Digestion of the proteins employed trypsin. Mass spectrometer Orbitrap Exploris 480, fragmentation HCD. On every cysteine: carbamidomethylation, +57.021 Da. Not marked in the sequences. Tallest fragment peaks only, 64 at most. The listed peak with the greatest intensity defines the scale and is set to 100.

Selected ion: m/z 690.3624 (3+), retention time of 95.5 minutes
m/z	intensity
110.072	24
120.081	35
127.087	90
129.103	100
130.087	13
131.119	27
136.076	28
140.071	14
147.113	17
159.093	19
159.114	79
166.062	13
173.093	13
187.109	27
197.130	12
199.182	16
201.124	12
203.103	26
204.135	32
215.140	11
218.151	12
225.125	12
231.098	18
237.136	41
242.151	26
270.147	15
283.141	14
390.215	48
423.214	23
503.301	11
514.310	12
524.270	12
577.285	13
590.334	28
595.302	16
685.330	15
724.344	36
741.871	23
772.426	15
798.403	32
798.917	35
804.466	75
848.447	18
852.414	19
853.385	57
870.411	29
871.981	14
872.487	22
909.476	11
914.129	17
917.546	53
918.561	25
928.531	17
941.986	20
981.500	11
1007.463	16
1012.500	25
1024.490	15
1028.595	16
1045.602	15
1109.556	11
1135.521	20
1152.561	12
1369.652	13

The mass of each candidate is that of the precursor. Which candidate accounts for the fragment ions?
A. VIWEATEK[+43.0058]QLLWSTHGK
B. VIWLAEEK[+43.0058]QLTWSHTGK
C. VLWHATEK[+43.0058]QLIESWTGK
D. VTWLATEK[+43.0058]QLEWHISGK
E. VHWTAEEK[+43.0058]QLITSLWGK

The answer is E, VHWTAEEK[+43.0058]QLITSLWGK.

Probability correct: 90%
Peak annotations: 147.113 (y1 +K) | 204.135 (y2 +G) | 390.215 (y3 +W) | 503.301 (y4 +L) | 590.334 (y5 +S) | 804.466 (y7 +IT) | 917.546 (y8 +L) | 1045.602 (y9 +Q) | 237.136 (b2 +VH) | 423.214 (b3 +W) | 524.270 (b4 +T) | 595.302 (b5 +A) | 724.344 (b6 +E) | 853.385 (b7 +E) | 1024.490 (b8 +K[+43.0058]) | 1152.561 (b9 +Q) | 129.103 (y1-18) | 130.087 (y1-17) | 187.109 (y2-17) | 203.103 (b3-18^2) | 577.285 (b5-18) | 1007.463 (b8-17) | 1135.521 (b9-17) | 173.093 (internal TA) | 197.130 (internal IT-18) | 201.124 (internal SL) | 215.140 (internal IT) | 242.151 (internal QL) | 110.072 (immonium H) | 159.093 (immonium W)